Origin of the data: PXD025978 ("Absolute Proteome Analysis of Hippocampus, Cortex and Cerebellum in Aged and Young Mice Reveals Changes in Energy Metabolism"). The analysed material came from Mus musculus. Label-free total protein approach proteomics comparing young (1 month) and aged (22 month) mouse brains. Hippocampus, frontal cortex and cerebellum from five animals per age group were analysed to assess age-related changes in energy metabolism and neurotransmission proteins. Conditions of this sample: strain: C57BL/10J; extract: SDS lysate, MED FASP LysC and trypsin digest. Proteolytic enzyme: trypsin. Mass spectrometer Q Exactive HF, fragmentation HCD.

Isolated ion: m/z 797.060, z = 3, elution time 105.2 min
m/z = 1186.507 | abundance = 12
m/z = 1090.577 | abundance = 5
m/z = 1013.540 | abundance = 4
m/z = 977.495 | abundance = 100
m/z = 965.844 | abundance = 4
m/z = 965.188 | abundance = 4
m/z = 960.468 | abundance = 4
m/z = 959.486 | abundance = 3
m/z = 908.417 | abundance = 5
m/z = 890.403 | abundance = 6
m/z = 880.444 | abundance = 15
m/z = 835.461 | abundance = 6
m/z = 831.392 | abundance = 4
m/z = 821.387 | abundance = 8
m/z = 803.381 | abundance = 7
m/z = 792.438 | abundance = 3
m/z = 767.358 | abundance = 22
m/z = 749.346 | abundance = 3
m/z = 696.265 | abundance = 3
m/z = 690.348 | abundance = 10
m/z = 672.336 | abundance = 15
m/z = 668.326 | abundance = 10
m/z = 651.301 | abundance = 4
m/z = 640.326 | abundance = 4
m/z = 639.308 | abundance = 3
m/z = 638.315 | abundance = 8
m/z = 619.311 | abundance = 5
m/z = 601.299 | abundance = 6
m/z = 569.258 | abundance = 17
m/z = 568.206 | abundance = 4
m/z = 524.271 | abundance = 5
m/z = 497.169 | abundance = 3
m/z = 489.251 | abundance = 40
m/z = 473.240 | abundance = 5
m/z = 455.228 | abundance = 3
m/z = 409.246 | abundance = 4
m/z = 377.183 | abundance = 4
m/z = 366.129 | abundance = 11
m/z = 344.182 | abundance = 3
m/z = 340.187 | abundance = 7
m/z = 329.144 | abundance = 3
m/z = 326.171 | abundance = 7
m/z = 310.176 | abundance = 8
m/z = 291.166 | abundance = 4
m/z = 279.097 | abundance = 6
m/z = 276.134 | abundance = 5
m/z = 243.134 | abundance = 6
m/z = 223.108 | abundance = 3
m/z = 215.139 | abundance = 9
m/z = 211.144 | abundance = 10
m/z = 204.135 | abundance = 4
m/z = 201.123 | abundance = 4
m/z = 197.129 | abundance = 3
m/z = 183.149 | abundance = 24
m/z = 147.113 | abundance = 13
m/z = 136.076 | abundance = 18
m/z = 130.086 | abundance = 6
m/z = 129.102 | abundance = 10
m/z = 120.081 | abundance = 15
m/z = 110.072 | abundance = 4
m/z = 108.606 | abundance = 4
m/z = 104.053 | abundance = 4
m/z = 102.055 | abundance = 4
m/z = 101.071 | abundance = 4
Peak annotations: 147.113 -> y1 | 310.176 -> y2 | 409.246 -> y3 | 524.271 -> y4 | 638.315 -> y5 | 767.358 -> y6 | 880.444 -> y7 | 977.495 -> y8 | 489.251 -> y8²⁺ | 1090.577 -> y9 | 243.134 -> b2 | 344.182 -> b3 | 619.311 -> b5 | 690.348 -> b6 | 821.387 -> b7 | 908.417 -> b8 | 1186.507 -> b10 | 129.102 -> y1-H2O | 130.086 -> y1-NH3 | 749.346 -> y6-H2O | 959.486 -> y8-H2O | 960.468 -> y8-NH3 | 326.171 -> b3-H2O | 473.240 -> b4-H2O | 601.299 -> b5-H2O | 672.336 -> b6-H2O | 803.381 -> b7-H2O | 890.403 -> b8-H2O | 102.055 -> a1 | 215.139 -> a2 | 183.149 -> internal LP-CO | 211.144 -> internal LP | 276.134 -> internal FQ | 279.097 -> internal YD | 329.144 -> internal NDV | 340.187 -> internal PIE | 366.129 -> internal SYD | 377.183 -> internal TFQ | 497.169 -> internal MSYD | 569.258 -> internal PIEND | 668.326 -> internal PIENDV | 101.071 -> imm Q | 104.053 -> imm M | 120.081 -> imm F | 136.076 -> imm Y
Ranking:
1. ELTFQAMSYDLLPIENDVYK | 0.99
Theoretical neutral mass: 2388.1559 Da
Share of listed intensity explained: 88%
Bond coverage: 16 of 19
Protein match: Syntaxin-binding protein 1 (Stxbp1, O08599)
Position in protein: 246-265
Organism: Mus musculus
Cleavage: one end was not made by the enzyme
Order taken from the database: E1-L2, F4-Q5, Y9-D10